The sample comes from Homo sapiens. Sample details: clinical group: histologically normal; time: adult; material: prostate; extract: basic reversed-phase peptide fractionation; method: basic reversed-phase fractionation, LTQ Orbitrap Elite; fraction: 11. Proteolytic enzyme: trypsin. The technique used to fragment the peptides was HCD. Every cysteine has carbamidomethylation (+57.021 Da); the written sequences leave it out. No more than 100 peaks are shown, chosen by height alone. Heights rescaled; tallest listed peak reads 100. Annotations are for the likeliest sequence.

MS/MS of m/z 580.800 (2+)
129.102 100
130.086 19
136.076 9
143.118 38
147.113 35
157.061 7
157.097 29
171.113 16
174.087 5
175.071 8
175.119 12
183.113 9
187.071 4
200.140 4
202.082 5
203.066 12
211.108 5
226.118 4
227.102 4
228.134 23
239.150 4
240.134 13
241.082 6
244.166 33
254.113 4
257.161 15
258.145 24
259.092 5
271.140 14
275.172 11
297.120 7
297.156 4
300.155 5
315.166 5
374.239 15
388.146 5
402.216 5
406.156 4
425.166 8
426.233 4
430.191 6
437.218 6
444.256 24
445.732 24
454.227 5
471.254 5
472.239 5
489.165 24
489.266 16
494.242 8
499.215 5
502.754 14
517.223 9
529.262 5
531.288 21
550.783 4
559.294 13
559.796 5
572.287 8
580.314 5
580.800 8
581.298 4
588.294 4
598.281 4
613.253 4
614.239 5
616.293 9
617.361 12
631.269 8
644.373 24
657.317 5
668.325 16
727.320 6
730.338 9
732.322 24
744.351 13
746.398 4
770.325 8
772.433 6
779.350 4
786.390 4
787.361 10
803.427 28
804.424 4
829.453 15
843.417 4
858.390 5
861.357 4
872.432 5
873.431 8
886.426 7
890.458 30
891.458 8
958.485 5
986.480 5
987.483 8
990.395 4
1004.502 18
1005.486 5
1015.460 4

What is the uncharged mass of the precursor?
Evaluating 2 × (m/z − 1.00728) gives 1159.585 Da.

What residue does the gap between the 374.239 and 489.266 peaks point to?
The separation is 115.027, consistent with aspartate (D) at residue mass 115.027.

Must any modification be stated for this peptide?
Yes, it bears carbamylation on the N-terminus.

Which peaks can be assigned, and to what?
147.113 y1 +K | 275.172 y2 +Q | 374.239 y3 +V | 489.266 y4 +D | 617.361 y5 +K | 746.398 y6 +E | 803.427 y7 +G | 402.216 y7^2 | 890.458 y8 +S | 445.732 y8^2 | 1004.502 y9 +N | 502.754 y9^2 | 157.097 b1 +[Carbamyl]-L | 271.140 b2 +N | 787.361 b7 | 886.426 b8 +V | 130.086 y1-17 | 257.161 y2-18 | 258.145 y2-17 | 471.254 y4-18 | 472.239 y4-17 | 873.431 y8-17 | 437.218 y8-17^2 | 987.483 y9-17 | 494.242 y9-17^2 | 254.113 b2-17 | 770.325 b7-17 | 129.102 a1 | 572.287 precursor-17^2 | 580.800 precursor^2 | 174.087 int. NS-28 | 187.071 int. GE | 200.140 int. VQ-28 | 202.082 int. NS | 228.134 int. VQ | 297.156 int. GEK-18 | 315.166 int. GEK | 388.146 int. NSGE | 430.191 int. GEKD | 581.298 precursor^2 isotope | 804.424 y7 isotope | 891.458 y8 isotope

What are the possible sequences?
1) [Carbamyl]-LNSGEKDVQK	99%

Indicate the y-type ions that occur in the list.
y1, y2, y3, y4, y5, y6, y7, y8 and y9.